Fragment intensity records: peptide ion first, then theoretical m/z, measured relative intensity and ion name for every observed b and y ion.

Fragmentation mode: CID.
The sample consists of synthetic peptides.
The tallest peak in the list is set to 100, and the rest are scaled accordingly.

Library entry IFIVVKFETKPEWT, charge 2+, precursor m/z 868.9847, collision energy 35
261.160(16%) b2;
306.145(10%) y2;
374.244(22%) b3;
435.187(1%) y3;
445.716(12%) y7 2+;
473.312(28%) b4;
532.240(56%) y4;
572.381(24%) b5;
583.298(2%) y9 2+;
603.368(3%) b10 2+;
632.832(7%) y10 2+;
651.895(2%) b11 2+;
660.335(21%) y5;
682.366(12%) y11 2+;
700.476(7%) b6;
716.416(12%) b12 2+;
738.909(23%) y12 2+;
761.383(100%) y6;
809.456(28%) b13 2+;
812.443(10%) y13 2+;
847.544(23%) b7;
890.425(13%) y7;
976.587(46%) b8;
1037.494(78%) y8;
1077.634(32%) b9;
1165.589(53%) y9;
1205.729(78%) b10;
1264.657(33%) y10;
1302.782(2%) b11;
1363.726(15%) y11;
1431.825(11%) b12;
1476.810(5%) y12

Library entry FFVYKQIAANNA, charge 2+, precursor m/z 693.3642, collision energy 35
204.098(4%) y2;
295.144(10%) b2;
318.141(10%) y3;
389.178(14%) y4;
394.213(11%) b3;
415.230(1%) y8 2+;
460.215(20%) y5;
499.279(8%) b8 2+;
534.797(4%) b9 2+;
546.296(10%) y10 2+;
557.276(12%) b4;
573.299(8%) y6;
591.819(14%) b10 2+;
619.830(10%) y11 2+;
648.840(100%) b11 2+;
685.371(54%) b5;
701.358(2%) y7;
813.429(12%) b6;
829.453(11%) y8;
926.513(58%) b7;
992.516(15%) y9;
997.551(46%) b8;
1068.588(40%) b9;
1091.584(12%) y10;
1182.631(13%) b10

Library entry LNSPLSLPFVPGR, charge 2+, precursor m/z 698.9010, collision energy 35
228.134(2%) b2;
315.166(4%) b3;
329.193(67%) y3;
393.237(1%) y7 2+;
428.262(6%) y4;
525.303(3%) b5;
541.821(29%) y10 2+;
575.330(2%) y5;
585.338(30%) y11 2+;
612.335(3%) b6;
672.383(100%) y6;
725.419(22%) b7;
785.467(11%) y7;
872.499(15%) y8;
969.540(3%) b9;
985.583(2%) y9;
1068.609(42%) b10;
1082.636(17%) y10;
1169.668(5%) y11

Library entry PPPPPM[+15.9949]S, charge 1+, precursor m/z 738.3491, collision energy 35
350.138(13%) y3;
447.191(10%) y4;
544.244(100%) y5;
641.296(6%) y6

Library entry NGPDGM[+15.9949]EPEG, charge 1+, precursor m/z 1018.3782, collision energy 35
302.135(12%) y3;
431.177(12%) y4;
588.208(14%) b6;
635.234(56%) y6;
717.251(99%) b7;
750.261(1%) y7;
814.304(4%) b8;
847.314(88%) y8;
904.335(100%) y9;
943.346(73%) b9

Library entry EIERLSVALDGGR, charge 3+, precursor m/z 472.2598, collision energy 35
175.119(3%) y1;
232.140(7%) y2;
243.134(3%) b2;
259.140(17%) y5 2+;
289.162(38%) y3;
294.659(33%) y6 2+;
344.193(18%) y7 2+;
364.701(4%) b6 2+;
372.177(4%) b3;
387.709(3%) y8 2+;
404.189(100%) y4;
414.235(8%) b7 2+;
444.251(5%) y9 2+;
449.753(25%) b8 2+;
506.295(25%) b9 2+;
517.273(67%) y5;
563.809(13%) b10 2+;
586.823(12%) y11 2+;
588.310(55%) y6;
687.378(11%) y7;
728.394(3%) b6;
774.410(1%) y8;
827.462(7%) b7;
898.499(5%) b8